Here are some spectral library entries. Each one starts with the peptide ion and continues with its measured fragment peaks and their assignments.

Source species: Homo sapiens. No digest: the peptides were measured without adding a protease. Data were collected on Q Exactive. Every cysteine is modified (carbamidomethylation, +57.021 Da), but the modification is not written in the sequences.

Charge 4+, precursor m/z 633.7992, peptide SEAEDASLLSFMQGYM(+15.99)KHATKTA
| 101.070 | 4 | imm. Q
| 102.056 | 11 | imm. E
| 104.053 | 6 | imm. M
| 110.072 | 8 | imm. H
| 120.081 | 19 | imm. F
| 126.055 | 13 |
| 129.102 | 23 |
| 131.118 | 7 |
| 144.065 | 3 |
| 154.050 | 14 |
| 155.081 | 6 |
| 171.076 | 17 |
| 173.092 | 23 | y2-18
| 173.128 | 7 | int(SL-28)
| 178.053 | 11 |
| 187.072 | 5 | int(DA)
| 189.087 | 63 | a2
| 191.103 | 3 | y2
| 199.071 | 3 | b2-18
| 201.087 | 22 | int(EA)
| 201.123 | 6 | int(SL)
| 207.113 | 9 | int(SF-28)
| 210.025 | 5 |
| 217.082 | 62 | b2
| 225.123 | 3 |
| 230.150 | 4 | int(TK)
| 235.107 | 6 | int(SF)
| 242.150 | 6 |
| 245.076 | 5 | int(ED)
| 254.150 | 3 |
| 256.093 | 3 | int(DAS-18)
| 260.106 | 3 | int(MQ)
| 274.103 | 5 | int(DAS)
| 288.119 | 11 | b3
| 298.104 | 3 | int(AED-18)
| 316.114 | 19 | int(AED)
| 317.145 | 4 |
| 319.197 | 6 | y3
| 367.125 | 4 |
| 369.176 | 4 |
| 385.134 | 5 |
| 420.245 | 4 | y4
| 474.179 | 4 |
| 491.285 | 5 | y5
| 498.221 | 6 |
| 581.823 | 3 |
| 626.530 | 3 |
| 628.341 | 9 | y6
| 648.323 | 6 |
| 672.244 | 6 | b7-18
| 690.246 | 3 |
| 713.368 | 4 |
| 713.840 | 4 |
| 751.396 | 5 |
| 770.380 | 5 |
| 785.327 | 4 | b8-18
| 815.909 | 3 |
| 903.460 | 3 | y8
| 1059.522 | 4 |
| 1076.512 | 4 |
| 1123.559 | 21 | y10
| 1173.555 | 23 |
| 1174.576 | 4 |
| 1175.579 | 4 |
| 1234.586 | 19 | y11-17
| 1251.616 | 12 | y11
| 1260.596 | 22 |
| 1318.650 | 6 | y12-64
| 1373.678 | 20 |
| 1382.647 | 30 | y12
| 1427.653 | 9 |
| 1529.722 | 36 | y13
| 1552.759 | 19 | y14-64
| 1599.738 | 8 | y14-17
| 1616.750 | 100 | y14
| 1631.840 | 10 |
| 1642.863 | 4 |
| 1660.880 | 9 |
| 1665.835 | 12 | y15-64
| 1677.900 | 6 |
| 1711.828 | 10 | y15-18
| 1729.840 | 75 | y15
| 1754.931 | 3 |
| 1758.875 | 5 |
| 1788.949 | 4 |
| 1842.923 | 20 | y16
| 1864.936 | 8 |
| 1871.953 | 7 |
| 1901.040 | 14 |
| 1929.953 | 34 | y17
| 2000.986 | 11 | y18
| 2001.008 | 7 |
| 2003.010 | 7 |
| 2052.013 | 6 | y19-64
| 2098.996 | 4 | y19-17
| 2116.024 | 36 | y19
| 2791.456 | 17 |
| 2920.501 | 95 |
| 3031.542 | 30 |
| 3048.570 | 39 |
Probability correct: 99%